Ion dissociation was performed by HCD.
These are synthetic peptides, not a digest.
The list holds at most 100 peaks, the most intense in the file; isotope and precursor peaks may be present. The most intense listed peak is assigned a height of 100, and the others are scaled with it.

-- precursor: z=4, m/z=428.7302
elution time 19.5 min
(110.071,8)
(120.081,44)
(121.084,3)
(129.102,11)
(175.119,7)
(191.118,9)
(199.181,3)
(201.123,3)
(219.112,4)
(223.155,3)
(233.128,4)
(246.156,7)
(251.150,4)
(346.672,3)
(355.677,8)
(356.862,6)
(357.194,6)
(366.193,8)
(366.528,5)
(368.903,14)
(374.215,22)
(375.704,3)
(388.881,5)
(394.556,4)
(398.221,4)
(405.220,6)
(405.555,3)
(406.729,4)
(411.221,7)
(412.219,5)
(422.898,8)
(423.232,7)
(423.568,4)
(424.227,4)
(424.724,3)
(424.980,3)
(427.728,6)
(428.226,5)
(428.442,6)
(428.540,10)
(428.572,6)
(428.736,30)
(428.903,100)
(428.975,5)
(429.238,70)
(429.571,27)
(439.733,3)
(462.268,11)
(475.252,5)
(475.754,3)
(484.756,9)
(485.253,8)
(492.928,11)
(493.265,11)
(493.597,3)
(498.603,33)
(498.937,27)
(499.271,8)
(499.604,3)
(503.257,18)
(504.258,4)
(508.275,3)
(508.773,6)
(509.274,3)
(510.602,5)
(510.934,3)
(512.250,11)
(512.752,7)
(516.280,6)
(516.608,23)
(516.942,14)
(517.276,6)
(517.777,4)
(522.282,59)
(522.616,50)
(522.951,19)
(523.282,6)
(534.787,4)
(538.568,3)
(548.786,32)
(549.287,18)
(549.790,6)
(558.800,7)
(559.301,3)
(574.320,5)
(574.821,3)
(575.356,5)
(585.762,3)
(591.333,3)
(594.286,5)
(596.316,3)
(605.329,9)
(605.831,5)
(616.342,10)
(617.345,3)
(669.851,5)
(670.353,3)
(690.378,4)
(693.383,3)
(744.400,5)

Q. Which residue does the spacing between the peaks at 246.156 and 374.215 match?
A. Observed difference: 128.059. Matching residue: glutamine (Q). Residue mass: 128.059.

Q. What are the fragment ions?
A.
110.071 → Imm-H
120.081 → Imm-F
121.084 → Imm-F M+1
175.119 → y1
191.118 → a2
219.112 → b2
246.156 → y2
366.193 → b9+++
366.528 → b9+++ M+1
374.215 → y3
424.227 → precursor-H2O++++
484.756 → b8++
498.603 → y12+++
498.937 → y12+++ M+1
499.271 → y12+++ M+2
499.604 → y12+++ M+3
503.257 → y4
504.258 → y4 M+1
522.282 → y13+++
522.616 → y13+++ M+1
522.951 → y13+++ M+2
523.282 → y13+++ M+3
548.786 → b9++
549.287 → b9++ M+1
549.790 → b9++ M+2
605.329 → b10++
605.831 → b10++ M+1
616.342 → y5
617.345 → y5 M+1
669.851 → b11++
670.353 → b11++ M+1
744.400 → y6

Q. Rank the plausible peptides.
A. FAIRSQHQQLEQAR (very high)

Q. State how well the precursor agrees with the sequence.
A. By calculation the m/z is 428.7301, which means an error of +0.2 ppm.

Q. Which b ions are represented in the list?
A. b2, b8, b9, b10 and b11.

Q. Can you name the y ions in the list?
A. y1, y2, y3, y4, y5, y6, y12 and y13.

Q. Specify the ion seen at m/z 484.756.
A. You are looking at b8++ at m/z 484.756, which corresponds to the first 8 residues (FAIRSQHQ), charge 2+.